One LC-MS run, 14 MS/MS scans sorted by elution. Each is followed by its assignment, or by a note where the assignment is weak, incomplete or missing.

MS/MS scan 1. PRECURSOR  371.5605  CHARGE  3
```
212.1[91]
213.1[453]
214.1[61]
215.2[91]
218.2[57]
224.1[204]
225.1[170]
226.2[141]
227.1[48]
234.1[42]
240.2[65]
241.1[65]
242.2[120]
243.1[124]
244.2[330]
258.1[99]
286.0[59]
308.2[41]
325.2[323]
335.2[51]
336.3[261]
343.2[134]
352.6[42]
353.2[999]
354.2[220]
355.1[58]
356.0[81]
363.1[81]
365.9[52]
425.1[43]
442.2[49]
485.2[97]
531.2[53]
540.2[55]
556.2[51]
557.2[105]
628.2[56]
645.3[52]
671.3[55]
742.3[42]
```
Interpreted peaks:
* 244.2 = y(2) +PK
* 485.2 = y(4) +LK
* 243.1 = y(4)++
* 556.2 = y(5) +A
* 671.3 = y(6) +D
* 336.3 = y(6)++
* 742.3 = y(7) +A
* 258.1 = b(2) +KE
* 442.2 = b(4) +LA
* 557.2 = b(5) +D
* 628.2 = b(6) +A
* 353.2 = b(3)-H2O
* 425.1 = b(4)-NH3
* 343.2 = a(3)
* 354.2 = b(3)-H2O iso1
Plausible peptides:
* KELADALKPK, probability 99%

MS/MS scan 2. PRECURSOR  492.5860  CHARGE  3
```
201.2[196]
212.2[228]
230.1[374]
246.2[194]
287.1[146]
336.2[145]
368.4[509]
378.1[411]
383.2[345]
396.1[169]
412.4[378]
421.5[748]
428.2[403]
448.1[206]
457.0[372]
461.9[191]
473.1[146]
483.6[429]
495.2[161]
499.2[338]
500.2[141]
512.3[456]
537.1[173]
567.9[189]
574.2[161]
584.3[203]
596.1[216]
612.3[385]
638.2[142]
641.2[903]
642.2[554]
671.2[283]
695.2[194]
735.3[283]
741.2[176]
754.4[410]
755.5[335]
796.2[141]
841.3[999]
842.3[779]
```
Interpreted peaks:
* 537.1 = y(5)
* 638.2 = y(6) +T
* 735.3 = y(7) +P
* 368.4 = y(7)++
* 499.2 = b(5)
* 612.3 = b(6) +I
* 741.2 = b(7) +E
* 448.1 = y(4)-H2O
* 584.3 = a(6)
* 500.2 = b(5) iso1
Plausible peptides:
* KLGAEIEPTADGM(ox)K, probability 90%

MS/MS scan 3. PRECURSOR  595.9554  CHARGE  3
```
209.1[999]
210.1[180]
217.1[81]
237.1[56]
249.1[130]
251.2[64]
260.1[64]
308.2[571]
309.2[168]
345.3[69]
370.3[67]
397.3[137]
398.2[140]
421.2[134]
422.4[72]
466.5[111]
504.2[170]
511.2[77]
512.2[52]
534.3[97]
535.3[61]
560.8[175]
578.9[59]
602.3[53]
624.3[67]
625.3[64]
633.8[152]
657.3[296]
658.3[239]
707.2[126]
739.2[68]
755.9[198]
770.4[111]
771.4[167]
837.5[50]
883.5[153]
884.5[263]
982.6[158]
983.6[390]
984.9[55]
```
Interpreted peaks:
* 345.3 = y(3) +AVR
* 602.3 = y(6) +AAD
* 739.2 = y(7) +H
* 370.3 = y(7)++
* 633.8 = y(12)++
* 707.2 = y(13)++ +F
* 624.3 = y(12)-H2O++
* 249.1 = a(2)
* 504.2 = y(14)+++ or b(4)-NH3
Plausible peptides:
* IYPFC(cam)SAAHHAADAVR, probability 90%

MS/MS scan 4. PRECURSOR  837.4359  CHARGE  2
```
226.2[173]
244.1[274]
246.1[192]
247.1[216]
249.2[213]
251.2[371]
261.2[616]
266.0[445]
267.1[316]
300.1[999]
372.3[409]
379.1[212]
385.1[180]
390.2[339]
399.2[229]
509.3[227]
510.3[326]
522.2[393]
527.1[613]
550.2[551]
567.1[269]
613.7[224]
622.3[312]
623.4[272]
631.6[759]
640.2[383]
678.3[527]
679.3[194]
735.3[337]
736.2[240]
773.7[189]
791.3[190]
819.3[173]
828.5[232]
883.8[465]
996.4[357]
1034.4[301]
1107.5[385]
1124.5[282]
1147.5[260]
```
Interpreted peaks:
* 261.2 = y(2) +NK
* 390.2 = y(3) +E
* 527.1 = y(4) +H
* 640.2 = y(5) +L
* 996.4 = y(8) +INE
* 1124.5 = y(9) +Q
* 631.6 = y(10)++ +H
* 300.1 = b(3) +ADL
* 550.2 = b(5) +IH
* 678.3 = b(6) +Q
* 791.3 = b(7) +I
* 1034.4 = b(9) +NE
* 1147.5 = b(10) +L
* 244.1 = y(2)-NH3
* 385.1 = a(4)
* 522.2 = a(5)
* 622.3 = y(5)-H2O or y(10)-H2O++
* 828.5 = parent-H2O++
* 679.3 = b(6) iso1
Plausible peptides:
* ADLIHQINELHENK, probability 99%

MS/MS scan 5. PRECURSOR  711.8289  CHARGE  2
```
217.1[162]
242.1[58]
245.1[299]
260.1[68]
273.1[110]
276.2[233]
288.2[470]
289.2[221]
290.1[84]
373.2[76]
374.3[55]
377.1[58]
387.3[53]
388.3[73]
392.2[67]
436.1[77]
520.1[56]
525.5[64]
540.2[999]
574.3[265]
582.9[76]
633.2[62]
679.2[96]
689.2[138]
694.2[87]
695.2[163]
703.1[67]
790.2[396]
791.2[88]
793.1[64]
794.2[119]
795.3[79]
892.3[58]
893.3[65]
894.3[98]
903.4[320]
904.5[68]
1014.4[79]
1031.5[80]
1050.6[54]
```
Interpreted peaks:
* 388.3 = y(3) +NVR
* 574.3 = y(5) +GE
* 689.2 = y(6) +D
* 790.2 = y(7) +T
* 903.4 = y(8) +L
* 1031.5 = y(9) +Q
* 245.1 = b(2) +DE
* 392.2 = b(3) +F
* 520.1 = b(4) +Q
* 633.2 = b(5) +L
* 1014.4 = y(9)-NH3
* 217.1 = a(2)
* 791.2 = y(7) iso1
* 904.5 = y(8) iso1
Plausible peptides:
* DEFQLTDGENVR, probability 99%

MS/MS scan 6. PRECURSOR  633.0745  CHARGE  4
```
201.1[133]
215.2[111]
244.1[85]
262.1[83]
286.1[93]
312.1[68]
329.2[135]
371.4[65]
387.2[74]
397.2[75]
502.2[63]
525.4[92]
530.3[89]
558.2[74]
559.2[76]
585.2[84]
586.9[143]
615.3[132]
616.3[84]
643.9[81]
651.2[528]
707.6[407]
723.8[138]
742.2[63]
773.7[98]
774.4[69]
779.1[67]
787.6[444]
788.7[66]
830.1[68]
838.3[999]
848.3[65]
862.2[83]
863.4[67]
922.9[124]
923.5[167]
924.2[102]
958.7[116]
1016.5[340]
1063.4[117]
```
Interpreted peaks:
* 651.2 = y(11)++
* 707.6 = y(12)++ +L
* 787.6 = y(13)++ +C(cam)
* 525.4 = y(13)+++
* 838.3 = y(14)++ +T
* 922.9 = y(16)++ +GI
* 958.7 = y(17)++ +A
* 1016.5 = y(18)++ +D
* 329.2 = b(3) +AQE
* 742.2 = b(8)
* 615.3 = b(12)++
* 643.9 = b(13)++ +G
* 286.1 = y(2)-NH3
* 312.1 = b(3)-NH3
Plausible peptides:
* AQEAVDAGITC(cam)LGENRDAELLRK, probability 99%

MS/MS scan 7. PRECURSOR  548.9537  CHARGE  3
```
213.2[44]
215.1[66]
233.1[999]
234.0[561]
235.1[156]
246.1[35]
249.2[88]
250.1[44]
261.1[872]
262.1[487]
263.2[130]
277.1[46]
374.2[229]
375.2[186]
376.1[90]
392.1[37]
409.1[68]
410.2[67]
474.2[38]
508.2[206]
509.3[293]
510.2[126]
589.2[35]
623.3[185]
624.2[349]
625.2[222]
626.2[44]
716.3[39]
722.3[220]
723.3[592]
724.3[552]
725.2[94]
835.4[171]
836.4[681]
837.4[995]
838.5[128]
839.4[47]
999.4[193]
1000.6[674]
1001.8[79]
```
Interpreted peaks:
* 716.3 = y(12)++
* 215.1 = b(2) +TL
Plausible peptides:
* TLLYSDIPDHETLK, probability 60%

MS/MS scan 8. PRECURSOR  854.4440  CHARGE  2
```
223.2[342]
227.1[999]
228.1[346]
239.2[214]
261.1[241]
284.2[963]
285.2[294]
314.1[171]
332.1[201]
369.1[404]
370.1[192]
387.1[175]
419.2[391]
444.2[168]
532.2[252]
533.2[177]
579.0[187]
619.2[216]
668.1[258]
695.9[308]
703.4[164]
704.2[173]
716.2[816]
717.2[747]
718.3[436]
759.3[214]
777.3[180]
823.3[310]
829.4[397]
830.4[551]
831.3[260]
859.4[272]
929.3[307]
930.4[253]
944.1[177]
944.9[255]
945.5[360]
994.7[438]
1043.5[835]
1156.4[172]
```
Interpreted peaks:
* 261.1 = y(2) +NK
* 332.1 = y(3) +A
* 419.2 = y(4) +S
* 532.2 = y(5) +I
* 619.2 = y(6) +S
* 823.3 = y(8) +GM(ox)
* 284.2 = b(3) +GIL
* 314.1 = y(3)-H2O
Plausible peptides:
* GILIC(cam)GTGIGM(ox)SISANK, probability 90%

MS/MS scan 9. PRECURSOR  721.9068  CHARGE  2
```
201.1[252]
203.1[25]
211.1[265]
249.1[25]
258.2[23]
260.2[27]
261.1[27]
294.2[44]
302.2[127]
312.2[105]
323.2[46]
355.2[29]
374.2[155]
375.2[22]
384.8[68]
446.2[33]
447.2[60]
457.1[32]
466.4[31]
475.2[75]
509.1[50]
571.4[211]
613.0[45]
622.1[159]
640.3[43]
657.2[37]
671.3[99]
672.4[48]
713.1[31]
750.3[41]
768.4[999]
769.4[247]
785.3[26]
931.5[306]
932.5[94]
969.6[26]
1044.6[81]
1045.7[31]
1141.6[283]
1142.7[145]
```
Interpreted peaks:
* 260.2 = y(2) +LK
* 446.2 = y(3) +W
* 671.3 = y(5) +PQ
* 768.4 = y(6) +P
* 384.8 = y(6)++
* 931.5 = y(7) +Y
* 466.4 = y(7)++
* 1044.6 = y(8) +L
* 1141.6 = y(9) +P
* 571.4 = y(9)++
* 622.1 = y(10)++ +T
* 201.1 = b(2) +TV
* 302.2 = b(3) +T
* 750.3 = y(6)-H2O
* 969.6 = a(9)
* 713.1 = parent-H2O++
* 672.4 = y(5) iso1
* 769.4 = y(6) iso1
* 932.5 = y(7) iso1
* 1045.7 = y(8) iso1
* 1142.7 = y(9) iso1
Plausible peptides:
* TVTPLYPPQWLK, probability 99%

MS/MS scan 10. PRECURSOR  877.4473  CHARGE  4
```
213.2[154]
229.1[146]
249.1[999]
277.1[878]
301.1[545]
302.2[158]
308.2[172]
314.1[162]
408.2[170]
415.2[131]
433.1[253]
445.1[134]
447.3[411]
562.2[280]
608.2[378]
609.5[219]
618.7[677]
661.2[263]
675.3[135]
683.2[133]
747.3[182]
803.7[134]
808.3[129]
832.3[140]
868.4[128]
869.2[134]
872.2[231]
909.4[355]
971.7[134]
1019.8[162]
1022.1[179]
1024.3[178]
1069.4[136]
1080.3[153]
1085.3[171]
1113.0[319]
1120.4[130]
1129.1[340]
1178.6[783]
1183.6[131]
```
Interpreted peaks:
* 301.1 = y(3) +PGK
* 608.2 = y(6) +PPL
* 832.3 = y(16)++
* 415.2 = a(4) or b(8)++
Plausible peptides:
* AEELAPAFHEALHSDQPVVVDVMIGNEPPLPGK, probability 60%

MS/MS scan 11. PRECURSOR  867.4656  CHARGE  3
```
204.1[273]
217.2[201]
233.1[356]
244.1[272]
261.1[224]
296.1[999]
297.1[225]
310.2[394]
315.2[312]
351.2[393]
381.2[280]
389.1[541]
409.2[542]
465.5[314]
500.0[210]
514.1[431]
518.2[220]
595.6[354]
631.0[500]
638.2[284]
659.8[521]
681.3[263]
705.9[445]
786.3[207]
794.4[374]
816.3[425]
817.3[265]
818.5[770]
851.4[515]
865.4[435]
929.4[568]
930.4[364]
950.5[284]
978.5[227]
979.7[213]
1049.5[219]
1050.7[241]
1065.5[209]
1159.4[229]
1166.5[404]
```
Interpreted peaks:
* 389.1 = y(3) +NKK
* 518.2 = y(4) +E
* 681.3 = y(5) +Y
* 794.4 = y(6) +L
* 865.4 = y(7) +A
* 978.5 = y(8) +I
* 1049.5 = y(9) +A
* 595.6 = y(16)+++
* 816.3 = b(7)
* 929.4 = b(8) +L
* 631.0 = b(11)++ +PYA
* 659.8 = b(12)++ +G
* 817.3 = b(7) iso1
* 930.4 = b(8) iso1
Plausible peptides:
* IPYQSVQLPYAGAYAIALYENKK, probability 90%

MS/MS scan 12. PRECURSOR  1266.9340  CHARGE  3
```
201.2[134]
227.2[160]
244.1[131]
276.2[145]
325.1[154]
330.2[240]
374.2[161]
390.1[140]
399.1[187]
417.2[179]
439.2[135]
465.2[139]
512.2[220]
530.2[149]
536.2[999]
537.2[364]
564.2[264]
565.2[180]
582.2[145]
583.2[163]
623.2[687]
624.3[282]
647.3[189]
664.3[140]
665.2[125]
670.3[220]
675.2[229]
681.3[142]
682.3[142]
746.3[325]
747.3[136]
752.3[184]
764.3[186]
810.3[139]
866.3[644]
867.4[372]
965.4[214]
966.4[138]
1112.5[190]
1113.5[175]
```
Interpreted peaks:
* 276.2 = y(2) +EK
* 439.2 = y(3) +Y
* 536.2 = y(4) +P
* 623.2 = y(5) +S
* 752.3 = y(6) +E
* 866.3 = y(7) +N
* 965.4 = y(8) +V
* 1112.5 = y(9) +F
* 201.2 = b(2) +TV
* 417.2 = b(4) +SE
* 530.2 = b(5) +L
* 764.3 = b(7) +YA
* 399.1 = b(4)-H2O
* 512.2 = b(5)-H2O
* 675.2 = b(6)-H2O
* 746.3 = b(7)-H2O
* 537.2 = y(4) iso1
* 624.3 = y(5) iso1
* 747.3 = b(7)-H2O iso1
* 867.4 = y(7) iso1
* 966.4 = y(8) iso1
Plausible peptides:
* TVSELYAPINGTVVEVNEDLDDSPEFVNESPYEK, probability 90%

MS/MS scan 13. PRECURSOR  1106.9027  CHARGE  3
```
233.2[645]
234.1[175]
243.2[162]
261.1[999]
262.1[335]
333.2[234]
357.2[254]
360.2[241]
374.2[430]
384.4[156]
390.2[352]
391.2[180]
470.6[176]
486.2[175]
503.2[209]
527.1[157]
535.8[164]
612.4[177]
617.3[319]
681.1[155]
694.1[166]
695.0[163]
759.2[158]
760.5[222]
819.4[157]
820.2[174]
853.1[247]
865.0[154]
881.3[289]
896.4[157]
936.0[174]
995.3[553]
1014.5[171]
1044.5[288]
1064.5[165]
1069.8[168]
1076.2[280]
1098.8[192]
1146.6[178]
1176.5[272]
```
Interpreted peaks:
* 333.2 = y(2) +WK
* 390.2 = y(3) +G
* 503.2 = y(4) +L
* 819.4 = y(7) +AMN
* 261.1 = b(2) +IF
* 374.2 = b(3) +L
* 896.4 = b(9)
* 1146.6 = b(11) +IH
* 881.3 = b(18)++
* 486.2 = y(4)-NH3
* 233.2 = a(2)
* 617.3 = y(5) or b(6)
* 1044.5 = y(9)-H2O or b(21)++
Plausible peptides:
* IFLAGDAAHIHFPAGGQGLNVGLQDAMNLGWK, probability 90%

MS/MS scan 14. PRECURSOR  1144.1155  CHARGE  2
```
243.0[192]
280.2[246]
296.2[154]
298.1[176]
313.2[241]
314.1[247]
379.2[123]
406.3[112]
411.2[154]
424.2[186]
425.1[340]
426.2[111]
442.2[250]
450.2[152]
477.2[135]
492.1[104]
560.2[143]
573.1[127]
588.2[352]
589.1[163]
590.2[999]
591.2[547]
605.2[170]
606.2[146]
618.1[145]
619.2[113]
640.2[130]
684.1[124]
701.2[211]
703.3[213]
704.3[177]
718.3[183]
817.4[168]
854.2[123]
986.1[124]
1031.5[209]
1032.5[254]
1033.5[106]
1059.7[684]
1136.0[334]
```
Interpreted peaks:
* 379.2 = y(3) +GFR
* 590.2 = y(5) +PN
* 703.3 = y(6) +L
* 1032.5 = y(9) +SEI
* 313.2 = b(3) +QAL
* 442.2 = b(4) +E
* 605.2 = b(5) +Y
* 718.3 = b(6) +L
* 817.4 = b(7) +V
* 1059.7 = b(10) +QGG
* 296.2 = b(3)-NH3
* 424.2 = b(4)-H2O
* 425.1 = b(4)-NH3
* 588.2 = b(5)-NH3
* 701.2 = b(6)-NH3
* 1031.5 = a(10)
* 1136.0 = parent-NH3++
* 426.2 = b(4)-NH3 iso1
* 589.1 = b(5)-NH3 iso1
* 1033.5 = y(9) iso1
Plausible peptides:
* QALEYLVQGGPVSEILPNGFR, probability 99%

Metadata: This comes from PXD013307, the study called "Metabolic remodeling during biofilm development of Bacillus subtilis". This one is from Bacillus subtilis subsp. subtilis NCIB 3610 = ATCC 6051 = DSM 10. Sample details: strain: NCIB 3610; material: pellicle biofilm cells; time: 32 h. The sample was digested using trypsin. The experiment used HCD for fragmentation. Fragment m/z values are accurate only to about 0.5.